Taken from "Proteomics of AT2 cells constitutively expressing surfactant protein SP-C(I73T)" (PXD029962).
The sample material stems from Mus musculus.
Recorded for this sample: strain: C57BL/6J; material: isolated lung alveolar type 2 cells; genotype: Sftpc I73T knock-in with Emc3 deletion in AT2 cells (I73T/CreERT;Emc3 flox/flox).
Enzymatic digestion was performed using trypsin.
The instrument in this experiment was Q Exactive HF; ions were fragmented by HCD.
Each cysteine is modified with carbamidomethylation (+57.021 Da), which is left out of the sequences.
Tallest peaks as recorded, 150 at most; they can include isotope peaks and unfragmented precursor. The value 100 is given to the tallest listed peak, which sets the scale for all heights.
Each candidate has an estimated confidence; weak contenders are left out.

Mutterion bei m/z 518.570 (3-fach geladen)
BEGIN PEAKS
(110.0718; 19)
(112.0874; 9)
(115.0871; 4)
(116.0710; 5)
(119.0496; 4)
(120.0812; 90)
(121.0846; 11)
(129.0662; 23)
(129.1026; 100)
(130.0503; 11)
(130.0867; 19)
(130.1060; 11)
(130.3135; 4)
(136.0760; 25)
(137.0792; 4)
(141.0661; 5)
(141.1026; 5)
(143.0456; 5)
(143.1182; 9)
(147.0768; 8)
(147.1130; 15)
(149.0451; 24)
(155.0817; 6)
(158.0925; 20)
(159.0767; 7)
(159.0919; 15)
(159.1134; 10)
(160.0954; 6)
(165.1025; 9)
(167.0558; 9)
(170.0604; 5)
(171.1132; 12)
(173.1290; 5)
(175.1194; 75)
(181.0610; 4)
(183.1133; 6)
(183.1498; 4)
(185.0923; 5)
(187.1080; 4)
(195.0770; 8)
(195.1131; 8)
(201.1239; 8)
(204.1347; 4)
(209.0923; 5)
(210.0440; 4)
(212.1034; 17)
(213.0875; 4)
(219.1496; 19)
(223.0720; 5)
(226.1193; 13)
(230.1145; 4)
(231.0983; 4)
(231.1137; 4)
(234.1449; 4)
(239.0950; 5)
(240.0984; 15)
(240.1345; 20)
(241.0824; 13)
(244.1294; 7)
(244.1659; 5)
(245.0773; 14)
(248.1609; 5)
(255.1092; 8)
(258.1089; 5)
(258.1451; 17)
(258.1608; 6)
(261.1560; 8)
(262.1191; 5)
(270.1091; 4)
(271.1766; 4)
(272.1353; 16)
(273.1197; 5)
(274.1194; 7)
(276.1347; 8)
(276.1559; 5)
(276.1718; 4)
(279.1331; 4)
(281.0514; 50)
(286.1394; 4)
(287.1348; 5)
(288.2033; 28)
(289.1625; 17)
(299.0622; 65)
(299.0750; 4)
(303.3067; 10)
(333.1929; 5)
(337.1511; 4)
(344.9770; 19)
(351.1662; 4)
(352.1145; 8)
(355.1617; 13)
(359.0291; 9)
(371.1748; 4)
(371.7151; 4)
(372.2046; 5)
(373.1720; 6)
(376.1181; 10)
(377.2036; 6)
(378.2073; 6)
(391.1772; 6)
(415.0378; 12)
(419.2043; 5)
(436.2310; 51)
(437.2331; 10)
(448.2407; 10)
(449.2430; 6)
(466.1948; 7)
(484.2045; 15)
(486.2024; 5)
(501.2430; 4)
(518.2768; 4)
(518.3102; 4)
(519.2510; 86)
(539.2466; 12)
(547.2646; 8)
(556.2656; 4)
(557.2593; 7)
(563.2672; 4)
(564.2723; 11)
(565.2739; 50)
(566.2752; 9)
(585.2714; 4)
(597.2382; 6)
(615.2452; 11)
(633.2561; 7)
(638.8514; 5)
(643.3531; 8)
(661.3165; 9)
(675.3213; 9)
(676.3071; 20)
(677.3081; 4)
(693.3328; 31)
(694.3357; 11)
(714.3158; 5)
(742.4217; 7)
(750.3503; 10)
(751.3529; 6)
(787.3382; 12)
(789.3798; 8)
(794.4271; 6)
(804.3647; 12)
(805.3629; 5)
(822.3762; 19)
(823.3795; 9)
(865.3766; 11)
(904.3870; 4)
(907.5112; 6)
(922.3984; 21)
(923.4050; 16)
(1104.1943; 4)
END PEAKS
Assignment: EKDEMVEQEFNR [99%]
Mods: none
Monoisotopic mass: 1552.6828 Da
Share of listed intensity explained: 33%
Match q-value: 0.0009
Protein match: Lysine-specific histone demethylase 1A (Kdm1a, Q6ZQ88)
Taxon: Mus musculus
Peak annotations:
112.09	R-NH3 immonium
120.08	F immonium
121.08	F immonium isotope
158.09	y1-NH3
175.12	y1
240.13	b2-H2O
258.15	b2
272.14	y2-NH3
289.16	y2
355.16	b3-H2O
373.17	b3
376.12	int DEM
419.20	y3-NH3
436.23	y3
437.23	y3 isotope
484.20	b4-H2O
547.26	y4-H2O
565.27	y4
566.28	y4 isotope
615.25	b5-H2O
633.26	b5
675.32	y5-H2O
676.31	y5-NH3
677.31	y5-NH3 isotope
693.33	y5
694.34	y5 isotope
714.32	b6-H2O
804.36	y6-H2O
805.36	y6-H2O isotope
822.38	y6
823.38	y6 isotope